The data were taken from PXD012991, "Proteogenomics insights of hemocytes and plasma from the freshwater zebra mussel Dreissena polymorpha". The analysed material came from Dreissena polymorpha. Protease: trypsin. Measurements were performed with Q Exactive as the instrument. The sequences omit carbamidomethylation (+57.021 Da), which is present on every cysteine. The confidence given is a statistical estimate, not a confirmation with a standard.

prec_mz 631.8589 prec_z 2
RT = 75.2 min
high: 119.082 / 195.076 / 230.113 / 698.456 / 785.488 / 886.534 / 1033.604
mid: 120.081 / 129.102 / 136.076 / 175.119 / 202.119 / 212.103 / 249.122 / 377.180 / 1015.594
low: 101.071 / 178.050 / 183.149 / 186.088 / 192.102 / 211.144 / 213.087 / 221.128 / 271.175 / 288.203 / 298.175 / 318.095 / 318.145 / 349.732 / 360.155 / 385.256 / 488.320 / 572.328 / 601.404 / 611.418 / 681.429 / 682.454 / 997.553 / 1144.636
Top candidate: TQFTSPLSLIR - 99%
Share of listed intensity explained: 76%; Protein: Vitellogenin domain-containing protein (DPMN_192633, A0A9D4BFA6); Protein's organism: Dreissena polymorpha; Residues the ladder does not order: T1-Q2, S8-L9
Marked peaks: 1033.60: y9, 230.11: b2, 886.53: y8, 698.46: y6, 785.49: y7, 175.12: y1, 120.08: immonium F, 377.18: b3, 212.10: b2-H2O, 1015.59: y9-H2O, 202.12: a2, 249.12: internal FT, 349.73: y6^2, 488.32: y4, 183.15: internal PL-CO, 213.09: b2-NH3, 1144.64: y10-NH3, 288.20: y2, 101.07: immonium Q, 360.16: b3-NH3, 601.40: y5, 572.33: y10-H2O^2, 681.43: y6-NH3, 221.13: internal FT-CO, 271.18: y2-NH3, 211.14: internal PL, 298.18: internal SPL